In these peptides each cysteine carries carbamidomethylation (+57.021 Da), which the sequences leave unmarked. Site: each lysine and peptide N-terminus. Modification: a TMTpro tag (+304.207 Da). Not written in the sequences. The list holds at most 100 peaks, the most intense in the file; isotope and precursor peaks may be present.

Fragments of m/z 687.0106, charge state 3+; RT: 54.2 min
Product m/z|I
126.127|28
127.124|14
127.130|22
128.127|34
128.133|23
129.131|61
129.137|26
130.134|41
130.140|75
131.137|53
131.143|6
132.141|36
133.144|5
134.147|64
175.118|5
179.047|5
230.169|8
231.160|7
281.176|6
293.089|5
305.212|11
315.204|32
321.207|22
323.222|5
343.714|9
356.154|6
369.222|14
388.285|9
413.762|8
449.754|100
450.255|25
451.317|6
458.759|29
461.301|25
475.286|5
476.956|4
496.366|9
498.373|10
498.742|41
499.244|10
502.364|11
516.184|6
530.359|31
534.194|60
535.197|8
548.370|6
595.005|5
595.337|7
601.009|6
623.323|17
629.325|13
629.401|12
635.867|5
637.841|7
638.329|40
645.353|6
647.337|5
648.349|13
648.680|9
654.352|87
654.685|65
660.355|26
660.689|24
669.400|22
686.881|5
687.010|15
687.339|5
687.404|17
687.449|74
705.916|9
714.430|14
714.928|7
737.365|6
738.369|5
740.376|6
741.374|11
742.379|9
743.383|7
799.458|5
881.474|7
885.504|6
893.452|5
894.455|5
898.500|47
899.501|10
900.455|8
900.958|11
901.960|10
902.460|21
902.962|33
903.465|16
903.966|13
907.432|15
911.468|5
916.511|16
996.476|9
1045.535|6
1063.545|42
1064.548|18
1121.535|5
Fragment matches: 179.047 -> y1 +C | 293.089 -> y2 +N | 534.194 -> y5 +PGS | 1063.545 -> y7 +PK | 231.160 -> b1++ +R | 996.476 -> b6 | 498.742 -> b6++ | 516.184 -> y5-H2O | 1045.535 -> y7-H2O | 629.401 -> b3-H3PO4 | 315.204 -> b3-H3PO4++ | 343.714 -> b4-H3PO4++ | 898.500 -> b6-H3PO4 | 449.754 -> b6-H3PO4++ | 714.430 -> b8-H3PO4++ | 654.352 -> precursor-H3PO4+++ | 687.010 -> precursor+++ | 356.154 -> internal-PGSN | 502.364 -> internal-PK-CO | 530.359 -> internal-PK | 885.504 -> internal-PKPGSN | 305.212 -> intact tag | 126.127 -> reporter | 127.124 -> reporter | 127.130 -> reporter | 128.127 -> reporter | 128.133 -> reporter | 129.131 -> reporter | 129.137 -> reporter | 130.134 -> reporter | 130.140 -> reporter | 131.137 -> reporter | 131.143 -> reporter | 132.141 -> reporter | 133.144 -> reporter | 134.147 -> reporter | 450.255 -> b6-H3PO4++ isotope | 499.244 -> b6++ isotope | 535.197 -> y5 isotope | 654.685 -> precursor-H3PO4+++ isotope | 687.339 -> precursor+++ isotope | 714.928 -> b8-H3PO4++ isotope | 899.501 -> b6-H3PO4 isotope | 1064.548 -> y7 isotope
Potential peptides:
  RVS[+79.9663]GPDPKPGSNC (confidence 0.99)
Modified residues: phosphorylation on S3; Formula: C71[13C]14H142N21[15N]4O29PS; Explained intensity: 63%; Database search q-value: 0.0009

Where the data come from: Conditions of this sample: fraction: 6. Protein cleavage by trypsin. Acquired with HCD fragmentation.